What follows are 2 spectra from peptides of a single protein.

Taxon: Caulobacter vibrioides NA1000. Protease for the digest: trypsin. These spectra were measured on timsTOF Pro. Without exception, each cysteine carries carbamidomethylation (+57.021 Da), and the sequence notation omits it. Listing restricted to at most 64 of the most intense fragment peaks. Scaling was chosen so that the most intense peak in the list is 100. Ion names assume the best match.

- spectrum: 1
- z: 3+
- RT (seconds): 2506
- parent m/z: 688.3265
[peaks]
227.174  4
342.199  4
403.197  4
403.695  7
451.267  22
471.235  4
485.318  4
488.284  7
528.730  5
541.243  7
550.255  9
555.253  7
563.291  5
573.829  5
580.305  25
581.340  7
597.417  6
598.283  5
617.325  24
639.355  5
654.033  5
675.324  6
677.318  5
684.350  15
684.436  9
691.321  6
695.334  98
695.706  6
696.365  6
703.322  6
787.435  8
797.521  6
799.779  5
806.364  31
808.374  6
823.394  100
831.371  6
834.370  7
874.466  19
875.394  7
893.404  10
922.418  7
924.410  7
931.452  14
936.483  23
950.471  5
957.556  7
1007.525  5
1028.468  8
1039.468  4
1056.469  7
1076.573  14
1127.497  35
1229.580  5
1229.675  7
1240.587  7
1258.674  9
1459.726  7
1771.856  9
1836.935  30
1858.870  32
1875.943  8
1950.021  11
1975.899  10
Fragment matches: [(451.27, "y3 +YLR"), (580.31, "y4 +E"), (695.33, "y5 +D"), (823.39, "y6 +Q"), (936.48, "y7 +L"), (1007.53, "y8 +A"), (1771.86, "y14"), (1858.87, "y15 +S"), (675.32, "b6"), (806.36, "b7 +M"), (893.40, "b8 +S"), (1056.47, "b9 +Y"), (528.73, "b9^2"), (1127.50, "b10 +A"), (1240.59, "b11 +L"), (563.29, "y4-17"), (677.32, "y5-18"), (403.20, "y6-18^2"), (403.70, "y6-17^2"), (875.39, "b8-18"), (555.25, "b10-18^2"), (1028.47, "a9"), (471.24, "internal-SFVH")]
Call: GFSFVHMSYALQDEYLR
How sure: almost certain, 99%
Not ruled out: none
Looks chimeric with: ILDLIQHDAGLSVAEIAER [z=3] - b2 227.17, y4 488.28, y5 617.33, y7 787.44, y8 874.47, b10 1076.57, y17 1836.94, y18 1950.02

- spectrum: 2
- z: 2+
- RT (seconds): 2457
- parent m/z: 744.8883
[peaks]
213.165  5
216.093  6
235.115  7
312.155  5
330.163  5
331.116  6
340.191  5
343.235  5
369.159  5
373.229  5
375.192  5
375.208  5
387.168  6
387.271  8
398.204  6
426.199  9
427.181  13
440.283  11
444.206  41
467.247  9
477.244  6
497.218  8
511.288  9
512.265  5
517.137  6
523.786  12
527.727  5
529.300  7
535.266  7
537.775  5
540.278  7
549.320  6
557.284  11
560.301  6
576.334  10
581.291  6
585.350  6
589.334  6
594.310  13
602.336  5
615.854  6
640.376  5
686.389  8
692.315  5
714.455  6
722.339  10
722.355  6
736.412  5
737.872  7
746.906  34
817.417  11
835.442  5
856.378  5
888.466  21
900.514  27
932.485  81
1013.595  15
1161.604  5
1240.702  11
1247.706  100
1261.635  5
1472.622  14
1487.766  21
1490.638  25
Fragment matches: [(375.19, "y3 +AER"), (722.36, "y6 +EAF"), (835.44, "y7 +I"), (932.49, "y8 +P"), (1261.64, "y11 +TDL"), (444.21, "b4"), (557.28, "b5 +L"), (817.42, "y7-18"), (312.16, "b3-17"), (426.20, "b4-18"), (427.18, "b4-17"), (330.16, "internal-TDL")]
Call: INTDLPIEAFAER
How sure: almost certain, 99%
Not ruled out: none
Looks chimeric with: LEPHIGEVLDVLR [z=2] - y3 387.27, b4 477.24, y8 900.51, y9 1013.60, y11 1247.71

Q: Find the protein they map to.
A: Prolyl 4-hydroxylase, alpha subunit (CCNA_02912, A0A0H3CBT9).

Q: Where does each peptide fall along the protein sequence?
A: INTDLPIEAFAER (9-21), GFSFVHMSYALQDEYLR (92-108).

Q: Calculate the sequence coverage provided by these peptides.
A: They cover 12% of the protein, 30 of its 243 residues.